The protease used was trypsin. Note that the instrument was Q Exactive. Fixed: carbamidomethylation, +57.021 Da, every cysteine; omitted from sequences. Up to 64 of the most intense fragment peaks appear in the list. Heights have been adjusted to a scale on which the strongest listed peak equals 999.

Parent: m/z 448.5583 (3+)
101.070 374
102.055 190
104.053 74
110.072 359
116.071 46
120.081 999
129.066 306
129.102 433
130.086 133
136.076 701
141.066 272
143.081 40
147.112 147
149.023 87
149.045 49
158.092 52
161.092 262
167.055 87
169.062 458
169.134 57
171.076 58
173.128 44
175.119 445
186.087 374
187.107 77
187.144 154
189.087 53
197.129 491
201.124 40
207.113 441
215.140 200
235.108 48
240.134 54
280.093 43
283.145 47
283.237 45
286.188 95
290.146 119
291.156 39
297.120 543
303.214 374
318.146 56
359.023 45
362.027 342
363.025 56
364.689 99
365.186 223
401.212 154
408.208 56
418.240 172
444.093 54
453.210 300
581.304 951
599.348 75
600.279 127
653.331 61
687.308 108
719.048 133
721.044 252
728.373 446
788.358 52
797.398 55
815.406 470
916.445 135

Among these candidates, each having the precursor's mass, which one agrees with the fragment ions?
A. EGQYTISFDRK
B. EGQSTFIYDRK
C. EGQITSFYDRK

Option C. The counts of b and y ions that match are 3 for A, 5 for B and 10 for C.

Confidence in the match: 0.99
Peaks accounted for: 101.070 (imm Q) | 102.055 (a1) | 120.081 (imm F) | 129.102 (y1-H2O) | 130.086 (y1-NH3) | 136.076 (imm Y) | 147.112 (y1) | 158.092 (int. GQ-CO) | 161.092 (int. TS-CO) | 169.062 (b2-H2O) | 171.076 (int. TS-H2O) | 186.087 (int. GQ) | 187.144 (int. IT-CO) | 189.087 (int. TS) | 197.129 (int. IT-H2O) | 207.113 (int. SF-CO) | 215.140 (int. IT) | 235.108 (int. SF) | 286.188 (y2-NH3) | 291.156 (y4 2+) | 297.120 (b3-H2O) | 303.214 (y2) | 364.689 (y5 2+) | 401.212 (y3-NH3) | 408.208 (y6 2+) | 418.240 (y3) | 581.304 (y4) | 728.373 (y5) | 797.398 (y6-H2O) | 815.406 (y6) | 916.445 (y7)